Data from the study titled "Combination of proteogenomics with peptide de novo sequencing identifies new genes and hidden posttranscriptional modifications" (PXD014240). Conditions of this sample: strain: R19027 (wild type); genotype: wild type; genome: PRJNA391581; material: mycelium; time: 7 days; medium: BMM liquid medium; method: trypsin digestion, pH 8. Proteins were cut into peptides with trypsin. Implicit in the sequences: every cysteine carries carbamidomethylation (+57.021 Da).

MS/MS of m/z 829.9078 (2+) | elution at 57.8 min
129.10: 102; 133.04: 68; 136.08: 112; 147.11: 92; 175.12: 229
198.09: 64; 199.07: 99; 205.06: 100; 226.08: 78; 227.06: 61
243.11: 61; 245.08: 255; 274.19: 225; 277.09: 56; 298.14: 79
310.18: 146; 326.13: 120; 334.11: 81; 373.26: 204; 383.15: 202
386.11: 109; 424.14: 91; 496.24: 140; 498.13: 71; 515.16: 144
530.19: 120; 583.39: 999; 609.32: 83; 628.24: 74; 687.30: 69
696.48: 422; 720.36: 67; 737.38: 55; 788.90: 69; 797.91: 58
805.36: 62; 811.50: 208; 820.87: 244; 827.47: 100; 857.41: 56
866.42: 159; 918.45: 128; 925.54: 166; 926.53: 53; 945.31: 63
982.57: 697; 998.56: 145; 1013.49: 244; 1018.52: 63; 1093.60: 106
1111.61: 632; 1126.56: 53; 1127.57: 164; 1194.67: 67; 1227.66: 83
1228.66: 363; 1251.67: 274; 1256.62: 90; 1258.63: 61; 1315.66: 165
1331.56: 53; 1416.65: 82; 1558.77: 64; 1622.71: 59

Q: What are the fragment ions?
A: 583.39 is y5, 982.57 is y9, 1111.61 is y10, 696.48 is y6, 1251.67 is y12-CH4SO, 245.08 is b2, 175.12 is y1, 274.19 is y2, 811.50 is y7, 373.26 is y3, 383.15 is b4-H2O, 925.54 is y8, 1315.66 is y12, 326.13 is b3-H2O, 530.19 is b5-H2O, 1093.60 is y10-H2O, 205.06 is GM(+15.99) internal, 334.11 is GM(+15.99)E internal, 227.06 is b2-H2O, 1258.63 is y11, 797.91 is prec-CH4SO(2+), 277.09 is M(+15.99)E internal

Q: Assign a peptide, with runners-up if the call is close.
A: EDVGM(+15.99)EGNDLPIVVR
Conf.: almost certain
Probable second peptide in the scan: QNCELFEQLGEYK/2 at m/z 829.38, with 147.11 is y1, 243.11 is b2, 310.18 is y2, 496.24 is y4, 609.32 is y5, 737.38 is y6, 866.42 is y7, 1013.49 is y8